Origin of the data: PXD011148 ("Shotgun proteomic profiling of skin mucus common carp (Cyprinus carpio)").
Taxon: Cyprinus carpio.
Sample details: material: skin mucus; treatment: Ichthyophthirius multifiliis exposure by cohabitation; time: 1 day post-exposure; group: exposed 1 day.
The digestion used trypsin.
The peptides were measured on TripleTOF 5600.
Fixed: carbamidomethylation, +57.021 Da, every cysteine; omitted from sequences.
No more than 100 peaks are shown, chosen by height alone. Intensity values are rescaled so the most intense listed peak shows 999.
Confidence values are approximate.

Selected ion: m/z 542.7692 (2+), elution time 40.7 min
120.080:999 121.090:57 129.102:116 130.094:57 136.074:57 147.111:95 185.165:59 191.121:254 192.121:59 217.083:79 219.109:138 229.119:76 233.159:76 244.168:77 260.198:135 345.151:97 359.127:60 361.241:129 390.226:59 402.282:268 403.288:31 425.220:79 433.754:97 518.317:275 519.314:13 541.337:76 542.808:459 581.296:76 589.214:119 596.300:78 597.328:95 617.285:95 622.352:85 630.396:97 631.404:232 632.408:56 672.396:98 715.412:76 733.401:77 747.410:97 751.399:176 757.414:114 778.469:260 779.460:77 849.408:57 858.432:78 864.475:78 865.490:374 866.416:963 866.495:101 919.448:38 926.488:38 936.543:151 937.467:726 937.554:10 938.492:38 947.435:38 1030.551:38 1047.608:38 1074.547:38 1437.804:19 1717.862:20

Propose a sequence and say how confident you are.
FADENFTLK (very high, 99%)

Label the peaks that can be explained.
immonium F	120.080
y1-H2O	129.102
y1	147.111
a2	191.121
b2	219.109
y2	260.198
y3	361.241
y5	622.352
y6-H2O	733.401
y6	751.399
y7-NH3	849.408
y7	866.416
y8-H2O	919.448
y8	937.467

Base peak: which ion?
The identity of the m/z 120.080 peak is immonium F: the immonium ion of phenylalanine.